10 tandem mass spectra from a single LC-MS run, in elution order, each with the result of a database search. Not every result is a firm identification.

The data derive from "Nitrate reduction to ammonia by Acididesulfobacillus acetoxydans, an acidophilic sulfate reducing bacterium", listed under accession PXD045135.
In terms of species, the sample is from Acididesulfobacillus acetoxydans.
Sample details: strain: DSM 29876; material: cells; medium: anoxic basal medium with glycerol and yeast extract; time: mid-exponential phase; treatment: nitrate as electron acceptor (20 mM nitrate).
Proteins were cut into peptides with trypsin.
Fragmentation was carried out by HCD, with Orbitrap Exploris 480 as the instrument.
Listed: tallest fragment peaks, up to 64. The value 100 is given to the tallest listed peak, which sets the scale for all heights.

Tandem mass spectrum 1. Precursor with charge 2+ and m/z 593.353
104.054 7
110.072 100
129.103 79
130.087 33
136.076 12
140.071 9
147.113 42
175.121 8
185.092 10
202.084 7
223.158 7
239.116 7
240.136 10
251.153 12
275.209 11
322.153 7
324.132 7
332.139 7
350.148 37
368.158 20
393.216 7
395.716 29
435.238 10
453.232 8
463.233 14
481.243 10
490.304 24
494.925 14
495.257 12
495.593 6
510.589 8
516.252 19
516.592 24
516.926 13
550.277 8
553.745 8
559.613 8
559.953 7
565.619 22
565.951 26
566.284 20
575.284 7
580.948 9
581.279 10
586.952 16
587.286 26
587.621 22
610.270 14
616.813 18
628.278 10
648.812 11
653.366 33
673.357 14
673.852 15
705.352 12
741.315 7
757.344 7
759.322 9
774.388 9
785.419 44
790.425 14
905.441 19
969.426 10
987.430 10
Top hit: not identified
Some peaks fit a peptide that may have been co-isolated: ETHLM[Oxidation]MLDHYSQKK/3 at m/z 592.96, with 147.113 [y1] | 275.209 [y2] | 368.158 [b3] | 481.243 [b4] | 628.278 [b5] | 653.366 [y5] | 759.322 [b6] | 790.425 [y6] | 987.430 [b8]

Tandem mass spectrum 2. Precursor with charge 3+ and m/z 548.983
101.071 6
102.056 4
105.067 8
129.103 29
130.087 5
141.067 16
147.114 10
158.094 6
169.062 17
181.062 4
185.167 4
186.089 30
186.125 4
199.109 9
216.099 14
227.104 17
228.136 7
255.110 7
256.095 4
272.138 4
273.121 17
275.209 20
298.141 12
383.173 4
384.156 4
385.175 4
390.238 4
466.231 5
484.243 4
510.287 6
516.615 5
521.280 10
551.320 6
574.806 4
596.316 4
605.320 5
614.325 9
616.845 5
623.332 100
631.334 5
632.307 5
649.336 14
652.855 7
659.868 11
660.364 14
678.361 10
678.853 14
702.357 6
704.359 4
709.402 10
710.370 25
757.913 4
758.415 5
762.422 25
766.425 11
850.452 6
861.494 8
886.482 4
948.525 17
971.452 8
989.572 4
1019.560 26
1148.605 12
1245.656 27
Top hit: not identified
Some peaks fit a peptide that may have been co-isolated: ANSQPEASVLQMDKK/3 at m/z 549.28, with 147.114 [y1] | 186.089 [b2] | 273.121 [b3] | 275.209 [y2] | 390.238 [y3] | 649.336 [y5] | 762.422 [y6] | 1019.560 [y9] | 1148.605 [y10] | 1245.656 [y11]

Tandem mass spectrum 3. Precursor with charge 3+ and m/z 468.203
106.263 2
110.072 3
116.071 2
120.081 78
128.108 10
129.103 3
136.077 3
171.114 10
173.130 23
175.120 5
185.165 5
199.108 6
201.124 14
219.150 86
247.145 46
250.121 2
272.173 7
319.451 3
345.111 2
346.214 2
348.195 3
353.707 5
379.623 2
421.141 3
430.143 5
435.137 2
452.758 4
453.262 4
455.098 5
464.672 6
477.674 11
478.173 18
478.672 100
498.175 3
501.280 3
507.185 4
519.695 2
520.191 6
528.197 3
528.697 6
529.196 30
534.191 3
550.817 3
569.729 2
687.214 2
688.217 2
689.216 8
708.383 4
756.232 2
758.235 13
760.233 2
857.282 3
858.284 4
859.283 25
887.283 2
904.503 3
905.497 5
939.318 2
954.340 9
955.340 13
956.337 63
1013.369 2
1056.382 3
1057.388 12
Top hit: no peptide assigned

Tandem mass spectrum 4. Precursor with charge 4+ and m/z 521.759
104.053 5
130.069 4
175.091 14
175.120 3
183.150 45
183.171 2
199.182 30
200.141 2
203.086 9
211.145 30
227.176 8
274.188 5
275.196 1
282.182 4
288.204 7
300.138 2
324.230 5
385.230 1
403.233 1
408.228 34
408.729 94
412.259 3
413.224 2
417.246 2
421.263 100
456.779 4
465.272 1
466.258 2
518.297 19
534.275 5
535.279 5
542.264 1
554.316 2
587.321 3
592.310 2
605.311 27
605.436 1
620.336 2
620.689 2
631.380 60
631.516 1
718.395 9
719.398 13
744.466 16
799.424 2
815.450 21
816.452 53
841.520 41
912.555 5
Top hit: unidentified
Some peaks fit a peptide that may have been co-isolated: LIPLAMEVR/2 at m/z 521.31, with 175.120 [y1] | 227.176 [b2] | 274.188 [y2] | 324.230 [b3] | 403.233 [y3] | 605.311 [y5] | 718.395 [y6] | 815.450 [y7]

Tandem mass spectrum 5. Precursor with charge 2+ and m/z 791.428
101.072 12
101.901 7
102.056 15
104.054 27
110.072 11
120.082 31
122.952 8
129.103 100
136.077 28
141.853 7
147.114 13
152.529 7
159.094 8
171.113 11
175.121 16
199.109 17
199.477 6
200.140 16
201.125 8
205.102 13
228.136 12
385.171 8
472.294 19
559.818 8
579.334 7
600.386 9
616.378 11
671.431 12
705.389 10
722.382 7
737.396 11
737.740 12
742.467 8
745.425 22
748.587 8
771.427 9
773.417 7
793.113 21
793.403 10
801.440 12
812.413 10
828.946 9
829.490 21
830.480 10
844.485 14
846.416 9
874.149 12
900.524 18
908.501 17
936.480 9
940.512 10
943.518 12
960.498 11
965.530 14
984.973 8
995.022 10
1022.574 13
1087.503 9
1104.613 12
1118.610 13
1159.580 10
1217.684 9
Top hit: unassigned

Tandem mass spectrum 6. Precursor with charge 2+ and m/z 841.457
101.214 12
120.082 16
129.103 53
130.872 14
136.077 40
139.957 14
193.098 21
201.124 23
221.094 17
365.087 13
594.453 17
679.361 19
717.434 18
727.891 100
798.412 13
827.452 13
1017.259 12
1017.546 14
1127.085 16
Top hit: no peptide assigned

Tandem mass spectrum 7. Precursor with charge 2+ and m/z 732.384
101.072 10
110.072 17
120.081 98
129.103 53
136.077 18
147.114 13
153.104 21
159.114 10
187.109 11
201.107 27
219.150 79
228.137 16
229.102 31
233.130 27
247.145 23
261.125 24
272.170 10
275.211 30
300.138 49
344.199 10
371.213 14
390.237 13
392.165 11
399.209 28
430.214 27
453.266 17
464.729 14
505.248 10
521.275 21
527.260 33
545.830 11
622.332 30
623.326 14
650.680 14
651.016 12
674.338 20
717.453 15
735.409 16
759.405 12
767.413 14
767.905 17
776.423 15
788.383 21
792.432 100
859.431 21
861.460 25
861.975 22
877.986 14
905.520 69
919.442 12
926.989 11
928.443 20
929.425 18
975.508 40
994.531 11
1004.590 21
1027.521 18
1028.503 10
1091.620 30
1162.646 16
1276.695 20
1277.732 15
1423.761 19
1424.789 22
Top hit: no reliable match
Some peaks fit a peptide that may have been co-isolated: VFPMAVQFNASVIGLTMDKK/3 at m/z 732.73, with 147.114 [y1] | 247.145 [b2] | 344.199 [b3] | 390.237 [y3] | 521.275 [y4] | 735.409 [y6] | 792.432 [y7] | 1091.620 [y10] | 1162.646 [y11] | 1276.695 [y12] | 1423.761 [y13]

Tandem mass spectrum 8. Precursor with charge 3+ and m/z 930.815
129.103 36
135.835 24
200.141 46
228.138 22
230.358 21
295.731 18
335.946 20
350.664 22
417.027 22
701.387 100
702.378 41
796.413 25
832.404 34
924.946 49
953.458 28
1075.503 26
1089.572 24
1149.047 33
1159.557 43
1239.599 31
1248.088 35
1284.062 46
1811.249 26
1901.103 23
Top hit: not identified

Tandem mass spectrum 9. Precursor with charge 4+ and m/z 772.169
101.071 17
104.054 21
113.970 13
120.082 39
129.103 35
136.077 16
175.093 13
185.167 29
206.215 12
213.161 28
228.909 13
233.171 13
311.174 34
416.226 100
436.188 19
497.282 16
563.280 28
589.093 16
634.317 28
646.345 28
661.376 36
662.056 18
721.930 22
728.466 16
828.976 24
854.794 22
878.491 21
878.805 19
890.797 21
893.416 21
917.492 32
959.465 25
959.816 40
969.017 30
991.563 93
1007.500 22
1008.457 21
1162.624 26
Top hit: no reliable match

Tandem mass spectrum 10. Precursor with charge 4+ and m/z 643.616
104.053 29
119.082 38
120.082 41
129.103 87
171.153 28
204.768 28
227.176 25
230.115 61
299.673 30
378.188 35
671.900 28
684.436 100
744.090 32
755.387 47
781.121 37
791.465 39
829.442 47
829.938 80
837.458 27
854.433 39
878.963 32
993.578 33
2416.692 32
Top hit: unknown